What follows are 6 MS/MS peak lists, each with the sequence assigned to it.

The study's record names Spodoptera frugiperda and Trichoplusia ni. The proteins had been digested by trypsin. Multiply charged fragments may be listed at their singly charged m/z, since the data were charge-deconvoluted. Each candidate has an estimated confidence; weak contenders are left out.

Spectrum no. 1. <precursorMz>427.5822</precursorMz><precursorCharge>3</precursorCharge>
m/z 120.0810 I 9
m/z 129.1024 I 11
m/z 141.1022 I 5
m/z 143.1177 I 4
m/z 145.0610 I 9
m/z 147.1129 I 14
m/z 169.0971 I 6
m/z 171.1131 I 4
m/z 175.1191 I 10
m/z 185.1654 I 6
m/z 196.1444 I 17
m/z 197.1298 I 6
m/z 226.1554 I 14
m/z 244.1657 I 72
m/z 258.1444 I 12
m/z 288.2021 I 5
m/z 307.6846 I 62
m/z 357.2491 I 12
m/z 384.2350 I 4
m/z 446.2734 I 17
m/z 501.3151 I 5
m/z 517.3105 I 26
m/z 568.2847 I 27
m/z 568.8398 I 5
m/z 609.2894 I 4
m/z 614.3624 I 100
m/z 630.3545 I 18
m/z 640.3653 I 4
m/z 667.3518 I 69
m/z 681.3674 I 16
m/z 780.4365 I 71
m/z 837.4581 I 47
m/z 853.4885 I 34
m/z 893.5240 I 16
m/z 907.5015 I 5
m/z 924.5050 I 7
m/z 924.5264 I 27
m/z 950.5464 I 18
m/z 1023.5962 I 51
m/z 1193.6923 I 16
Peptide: SGLVQRPADIPK 99%
Mods: none | Precursor neutral mass: 1279.725 Da | Order taken from the database: Q5-R6, P7-D9
Peak identities:
m/z 120.0810 I 9 (?)
m/z 129.1024 I 11 (y1-H2O)
m/z 141.1022 I 5 (?)
m/z 143.1177 I 4 (?)
m/z 145.0610 I 9 (b2)
m/z 147.1129 I 14 (y1)
m/z 169.0971 I 6 (?)
m/z 171.1131 I 4 (?)
m/z 175.1191 I 10 (?)
m/z 185.1654 I 6 (?)
m/z 196.1444 I 17 (?)
m/z 197.1298 I 6 (?)
m/z 226.1554 I 14 (y2-H2O)
m/z 244.1657 I 72 (y2)
m/z 258.1444 I 12 (b3)
m/z 288.2021 I 5 (?)
m/z 307.6846 I 62 (?)
m/z 357.2491 I 12 (y3)
m/z 384.2350 I 4 (internal VQR)
m/z 446.2734 I 17 (?)
m/z 501.3151 I 5 (?)
m/z 517.3105 I 26 (?)
m/z 568.2847 I 27 (?)
m/z 568.8398 I 5 (y10++)
m/z 609.2894 I 4 (?)
m/z 614.3624 I 100 (?)
m/z 630.3545 I 18 (?)
m/z 640.3653 I 4 (y6)
m/z 667.3518 I 69 (?)
m/z 681.3674 I 16 (?)
m/z 780.4365 I 71 (?)
m/z 837.4581 I 47 (?)
m/z 853.4885 I 34 (?)
m/z 893.5240 I 16 (?)
m/z 907.5015 I 5 (y8-NH3)
m/z 924.5050 I 7 (?)
m/z 924.5264 I 27 (y8)
m/z 950.5464 I 18 (?)
m/z 1023.5962 I 51 (y9)
m/z 1193.6923 I 16 (y11)

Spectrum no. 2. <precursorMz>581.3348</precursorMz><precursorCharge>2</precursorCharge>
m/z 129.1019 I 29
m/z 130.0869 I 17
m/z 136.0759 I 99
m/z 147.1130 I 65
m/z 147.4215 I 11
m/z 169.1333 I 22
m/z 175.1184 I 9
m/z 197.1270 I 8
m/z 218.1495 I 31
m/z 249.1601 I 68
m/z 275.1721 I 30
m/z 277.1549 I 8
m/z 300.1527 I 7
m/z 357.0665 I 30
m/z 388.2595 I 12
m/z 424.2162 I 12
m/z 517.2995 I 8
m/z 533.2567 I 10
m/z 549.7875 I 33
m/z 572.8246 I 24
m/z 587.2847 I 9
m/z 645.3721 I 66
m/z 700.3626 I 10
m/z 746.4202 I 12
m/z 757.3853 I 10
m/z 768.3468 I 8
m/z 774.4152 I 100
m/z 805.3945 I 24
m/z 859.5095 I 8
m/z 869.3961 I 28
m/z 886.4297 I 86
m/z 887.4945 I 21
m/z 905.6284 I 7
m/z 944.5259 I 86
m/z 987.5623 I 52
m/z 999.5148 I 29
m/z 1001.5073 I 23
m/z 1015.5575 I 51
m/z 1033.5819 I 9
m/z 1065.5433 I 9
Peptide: RIFIDELGAK 99%
Mods: none | Precursor neutral mass: 1160.655 Da | Order taken from the database: R1-D5
Peak identities:
m/z 129.1019 I 29 (y1-H2O)
m/z 130.0869 I 17 (y1-NH3)
m/z 136.0759 I 99 (?)
m/z 147.1130 I 65 (y1)
m/z 147.4215 I 11 (?)
m/z 169.1333 I 22 (?)
m/z 175.1184 I 9 (?)
m/z 197.1270 I 8 (?)
m/z 218.1495 I 31 (y2)
m/z 249.1601 I 68 (?)
m/z 275.1721 I 30 (y3)
m/z 277.1549 I 8 (?)
m/z 300.1527 I 7 (?)
m/z 357.0665 I 30 (?)
m/z 388.2595 I 12 (y4)
m/z 424.2162 I 12 (?)
m/z 517.2995 I 8 (y5)
m/z 533.2567 I 10 (?)
m/z 549.7875 I 33 (?)
m/z 572.8246 I 24 (precursor-NH3++)
m/z 587.2847 I 9 (?)
m/z 645.3721 I 66 (b5)
m/z 700.3626 I 10 (?)
m/z 746.4202 I 12 (a6)
m/z 757.3853 I 10 (b6-NH3)
m/z 768.3468 I 8 (?)
m/z 774.4152 I 100 (b6)
m/z 805.3945 I 24 (?)
m/z 859.5095 I 8 (a7)
m/z 869.3961 I 28 (?)
m/z 886.4297 I 86 (?)
m/z 887.4945 I 21 (b7)
m/z 905.6284 I 7 (?)
m/z 944.5259 I 86 (b8)
m/z 987.5623 I 52 (a9)
m/z 999.5148 I 29 (?)
m/z 1001.5073 I 23 (?)
m/z 1015.5575 I 51 (b9)
m/z 1033.5819 I 9 (?)
m/z 1065.5433 I 9 (?)

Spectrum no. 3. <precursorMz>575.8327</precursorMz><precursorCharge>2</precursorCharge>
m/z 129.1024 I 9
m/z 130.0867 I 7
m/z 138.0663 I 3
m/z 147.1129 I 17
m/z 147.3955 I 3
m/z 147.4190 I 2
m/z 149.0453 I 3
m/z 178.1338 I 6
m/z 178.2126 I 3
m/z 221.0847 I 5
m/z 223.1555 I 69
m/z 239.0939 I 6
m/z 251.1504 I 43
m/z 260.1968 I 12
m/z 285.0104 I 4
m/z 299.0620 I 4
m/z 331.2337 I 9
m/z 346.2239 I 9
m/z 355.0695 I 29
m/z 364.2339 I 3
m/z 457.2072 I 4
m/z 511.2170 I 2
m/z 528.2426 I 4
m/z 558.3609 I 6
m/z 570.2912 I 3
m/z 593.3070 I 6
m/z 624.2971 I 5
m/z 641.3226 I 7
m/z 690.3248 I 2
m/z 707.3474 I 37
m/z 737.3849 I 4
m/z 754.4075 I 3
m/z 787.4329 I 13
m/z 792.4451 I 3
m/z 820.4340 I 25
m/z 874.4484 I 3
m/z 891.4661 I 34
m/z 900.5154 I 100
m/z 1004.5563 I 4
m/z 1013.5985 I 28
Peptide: HILNDNLAIK 99%
Mods: none | Precursor neutral mass: 1149.651 Da | Order taken from the database: N4-D5
Peak identities:
m/z 129.1024 I 9 (y1-H2O)
m/z 130.0867 I 7 (y1-NH3)
m/z 138.0663 I 3 (?)
m/z 147.1129 I 17 (y1)
m/z 147.3955 I 3 (?)
m/z 147.4190 I 2 (?)
m/z 149.0453 I 3 (?)
m/z 178.1338 I 6 (?)
m/z 178.2126 I 3 (?)
m/z 221.0847 I 5 (?)
m/z 223.1555 I 69 (a2)
m/z 239.0939 I 6 (?)
m/z 251.1504 I 43 (b2)
m/z 260.1968 I 12 (y2)
m/z 285.0104 I 4 (?)
m/z 299.0620 I 4 (?)
m/z 331.2337 I 9 (y3)
m/z 346.2239 I 9 (b3-H2O)
m/z 355.0695 I 29 (?)
m/z 364.2339 I 3 (b3)
m/z 457.2072 I 4 (internal LNDN)
m/z 511.2170 I 2 (?)
m/z 528.2426 I 4 (?)
m/z 558.3609 I 6 (y5)
m/z 570.2912 I 3 (?)
m/z 593.3070 I 6 (b5)
m/z 624.2971 I 5 (?)
m/z 641.3226 I 7 (?)
m/z 690.3248 I 2 (b6-NH3)
m/z 707.3474 I 37 (b6)
m/z 737.3849 I 4 (?)
m/z 754.4075 I 3 (?)
m/z 787.4329 I 13 (y7)
m/z 792.4451 I 3 (?)
m/z 820.4340 I 25 (b7)
m/z 874.4484 I 3 (b8-NH3)
m/z 891.4661 I 34 (b8)
m/z 900.5154 I 100 (y8)
m/z 1004.5563 I 4 (b9)
m/z 1013.5985 I 28 (y9)

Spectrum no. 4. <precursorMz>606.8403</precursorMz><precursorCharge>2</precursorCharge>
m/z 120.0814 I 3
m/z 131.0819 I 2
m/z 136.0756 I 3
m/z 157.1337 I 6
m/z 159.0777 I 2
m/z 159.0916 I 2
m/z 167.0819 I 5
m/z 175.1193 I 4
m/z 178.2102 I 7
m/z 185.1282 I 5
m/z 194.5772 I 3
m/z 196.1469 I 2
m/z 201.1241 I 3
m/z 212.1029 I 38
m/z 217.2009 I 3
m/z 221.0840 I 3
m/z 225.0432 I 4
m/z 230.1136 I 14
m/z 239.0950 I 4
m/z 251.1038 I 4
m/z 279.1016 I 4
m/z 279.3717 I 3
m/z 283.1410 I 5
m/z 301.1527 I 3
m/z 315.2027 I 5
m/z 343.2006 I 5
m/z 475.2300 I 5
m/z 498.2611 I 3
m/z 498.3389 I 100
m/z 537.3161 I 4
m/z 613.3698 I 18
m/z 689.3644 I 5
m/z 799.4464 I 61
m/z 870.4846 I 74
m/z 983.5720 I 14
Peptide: ASALAWDPLLR 99%
Mods: none | Precursor neutral mass: 1211.666 Da | Order taken from the database: A1-S2, P8-L10
Peak identities:
m/z 120.0814 I 3 (?)
m/z 131.0819 I 2 (a2)
m/z 136.0756 I 3 (?)
m/z 157.1337 I 6 (internal AL-CO)
m/z 159.0777 I 2 (b2)
m/z 159.0916 I 2 (imm(W))
m/z 167.0819 I 5 (?)
m/z 175.1193 I 4 (y1)
m/z 178.2102 I 7 (?)
m/z 185.1282 I 5 (internal AL)
m/z 194.5772 I 3 (?)
m/z 196.1469 I 2 (?)
m/z 201.1241 I 3 (?)
m/z 212.1029 I 38 (b3-H2O)
m/z 217.2009 I 3 (?)
m/z 221.0840 I 3 (?)
m/z 225.0432 I 4 (?)
m/z 230.1136 I 14 (b3)
m/z 239.0950 I 4 (?)
m/z 251.1038 I 4 (?)
m/z 279.1016 I 4 (?)
m/z 279.3717 I 3 (?)
m/z 283.1410 I 5 (?)
m/z 301.1527 I 3 (?)
m/z 315.2027 I 5 (a4)
m/z 343.2006 I 5 (b4)
m/z 475.2300 I 5 (?)
m/z 498.2611 I 3 (?)
m/z 498.3389 I 100 (y4)
m/z 537.3161 I 4 (?)
m/z 613.3698 I 18 (y5)
m/z 689.3644 I 5 (?)
m/z 799.4464 I 61 (y6)
m/z 870.4846 I 74 (y7)
m/z 983.5720 I 14 (y8)

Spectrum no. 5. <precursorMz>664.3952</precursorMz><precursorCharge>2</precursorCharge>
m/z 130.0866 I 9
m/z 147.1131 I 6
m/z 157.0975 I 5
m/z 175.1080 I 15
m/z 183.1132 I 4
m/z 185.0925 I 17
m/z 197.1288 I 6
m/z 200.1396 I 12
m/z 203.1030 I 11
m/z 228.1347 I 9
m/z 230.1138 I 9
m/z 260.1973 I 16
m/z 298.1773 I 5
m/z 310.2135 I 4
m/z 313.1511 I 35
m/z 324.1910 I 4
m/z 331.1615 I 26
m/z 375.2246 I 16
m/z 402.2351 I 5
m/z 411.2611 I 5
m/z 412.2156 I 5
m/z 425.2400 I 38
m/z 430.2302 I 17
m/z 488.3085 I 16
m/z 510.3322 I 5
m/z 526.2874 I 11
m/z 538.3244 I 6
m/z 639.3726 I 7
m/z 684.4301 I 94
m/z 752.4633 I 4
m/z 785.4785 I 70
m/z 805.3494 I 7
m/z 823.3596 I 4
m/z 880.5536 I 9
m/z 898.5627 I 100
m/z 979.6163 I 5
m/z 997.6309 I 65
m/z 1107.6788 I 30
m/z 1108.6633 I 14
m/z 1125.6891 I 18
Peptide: TTQVLTPVIDLK 99%
Mods: none | Precursor neutral mass: 1326.776 Da | Order taken from the database: P7-V8
Peak identities:
m/z 130.0866 I 9 (y1-NH3)
m/z 147.1131 I 6 (y1)
m/z 157.0975 I 5 (?)
m/z 175.1080 I 15 (a2)
m/z 183.1132 I 4 (?)
m/z 185.0925 I 17 (b2-H2O)
m/z 197.1288 I 6 (internal PV)
m/z 200.1396 I 12 (internal QV-CO)
m/z 203.1030 I 11 (b2)
m/z 228.1347 I 9 (internal QV)
m/z 230.1138 I 9 (internal TQ)
m/z 260.1973 I 16 (y2)
m/z 298.1773 I 5 (internal TPV)
m/z 310.2135 I 4 (internal PVI)
m/z 313.1511 I 35 (b3-H2O)
m/z 324.1910 I 4 (?)
m/z 331.1615 I 26 (b3)
m/z 375.2246 I 16 (y3)
m/z 402.2351 I 5 (a4)
m/z 411.2611 I 5 (internal VLTP)
m/z 412.2156 I 5 (b4-H2O)
m/z 425.2400 I 38 (internal PVID)
m/z 430.2302 I 17 (b4)
m/z 488.3085 I 16 (y4)
m/z 510.3322 I 5 (?)
m/z 526.2874 I 11 (b5-NH3)
m/z 538.3244 I 6 (internal PVIDL)
m/z 639.3726 I 7 (?)
m/z 684.4301 I 94 (y6)
m/z 752.4633 I 4 (?)
m/z 785.4785 I 70 (y7)
m/z 805.3494 I 7 (?)
m/z 823.3596 I 4 (?)
m/z 880.5536 I 9 (y8-H2O)
m/z 898.5627 I 100 (y8)
m/z 979.6163 I 5 (y9-H2O)
m/z 997.6309 I 65 (y9)
m/z 1107.6788 I 30 (y10-H2O)
m/z 1108.6633 I 14 (y10-NH3)
m/z 1125.6891 I 18 (y10)

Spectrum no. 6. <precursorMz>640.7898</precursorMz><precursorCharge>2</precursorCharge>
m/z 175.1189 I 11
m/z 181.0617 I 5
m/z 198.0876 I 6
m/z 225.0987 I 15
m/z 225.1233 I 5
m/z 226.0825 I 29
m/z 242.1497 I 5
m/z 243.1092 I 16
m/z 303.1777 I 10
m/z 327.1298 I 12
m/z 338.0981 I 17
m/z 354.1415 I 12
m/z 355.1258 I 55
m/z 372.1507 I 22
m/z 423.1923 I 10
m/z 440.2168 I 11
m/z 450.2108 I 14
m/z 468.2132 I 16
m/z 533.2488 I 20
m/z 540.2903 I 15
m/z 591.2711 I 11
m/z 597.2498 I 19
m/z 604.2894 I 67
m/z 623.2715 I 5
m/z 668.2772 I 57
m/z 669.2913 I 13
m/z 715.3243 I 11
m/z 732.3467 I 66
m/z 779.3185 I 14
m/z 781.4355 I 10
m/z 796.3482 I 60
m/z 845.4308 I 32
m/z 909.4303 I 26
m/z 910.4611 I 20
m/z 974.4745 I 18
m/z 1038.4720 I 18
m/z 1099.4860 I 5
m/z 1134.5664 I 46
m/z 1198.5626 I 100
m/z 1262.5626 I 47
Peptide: QNELQAM[Oxidation]M[Oxidation]QR 99%
Mods: oxidation on M7 and oxidation on M8 | Precursor neutral mass: 1279.565 Da | Order taken from the database: Q1-N2, Q5-A6
Peak identities:
m/z 175.1189 I 11 (y1)
m/z 181.0617 I 5 (?)
m/z 198.0876 I 6 (?)
m/z 225.0987 I 15 (b2-H2O)
m/z 225.1233 I 5 (?)
m/z 226.0825 I 29 (b2-NH3)
m/z 242.1497 I 5 (internal LQ)
m/z 243.1092 I 16 (b2)
m/z 303.1777 I 10 (y2)
m/z 327.1298 I 12 (?)
m/z 338.0981 I 17 (?)
m/z 354.1415 I 12 (b3-H2O)
m/z 355.1258 I 55 (b3-NH3)
m/z 372.1507 I 22 (b3)
m/z 423.1923 I 10 (?)
m/z 440.2168 I 11 (?)
m/z 450.2108 I 14 (y3)
m/z 468.2132 I 16 (b4-NH3)
m/z 533.2488 I 20 (y4-CH4SO)
m/z 540.2903 I 15 (?)
m/z 591.2711 I 11 (?)
m/z 597.2498 I 19 (y4)
m/z 604.2894 I 67 (y5-CH4SO)
m/z 623.2715 I 5 (?)
m/z 668.2772 I 57 (?)
m/z 669.2913 I 13 (?)
m/z 715.3243 I 11 (?)
m/z 732.3467 I 66 (y6-CH4SO)
m/z 779.3185 I 14 (y6-NH3)
m/z 781.4355 I 10 (?)
m/z 796.3482 I 60 (y6)
m/z 845.4308 I 32 (y7-CH4SO)
m/z 909.4303 I 26 (y7)
m/z 910.4611 I 20 (?)
m/z 974.4745 I 18 (y8-CH4SO)
m/z 1038.4720 I 18 (y8)
m/z 1099.4860 I 5 (?)
m/z 1134.5664 I 46 (?)
m/z 1198.5626 I 100 (?)
m/z 1262.5626 I 47 (?)